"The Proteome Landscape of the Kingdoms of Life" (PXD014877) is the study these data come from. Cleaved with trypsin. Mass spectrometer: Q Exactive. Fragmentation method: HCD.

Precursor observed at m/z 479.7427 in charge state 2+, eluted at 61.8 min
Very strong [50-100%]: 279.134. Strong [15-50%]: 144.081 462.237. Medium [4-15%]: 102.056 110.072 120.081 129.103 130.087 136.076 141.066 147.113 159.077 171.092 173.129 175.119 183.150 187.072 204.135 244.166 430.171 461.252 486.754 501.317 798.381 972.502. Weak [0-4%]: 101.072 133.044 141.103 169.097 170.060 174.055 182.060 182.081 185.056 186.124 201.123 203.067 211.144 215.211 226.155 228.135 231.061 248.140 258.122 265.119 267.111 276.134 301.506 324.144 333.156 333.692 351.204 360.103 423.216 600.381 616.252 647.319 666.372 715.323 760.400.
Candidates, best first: {"YEHWVPK": "65%"}
Neutral mass: 957.471 Da
Peak assignments: immonium E (102.056); immonium H (110.072); y1-H2O+ (129.103); y1-NH3+ (130.087); immonium Y (136.076); y1+ (147.113); y2-H2O+ (226.155); y2+ (244.166); a2+ (265.119); y5++ (333.692); b3+ (430.171); b4+ (616.252); y5+ (666.372); b5+ (715.323)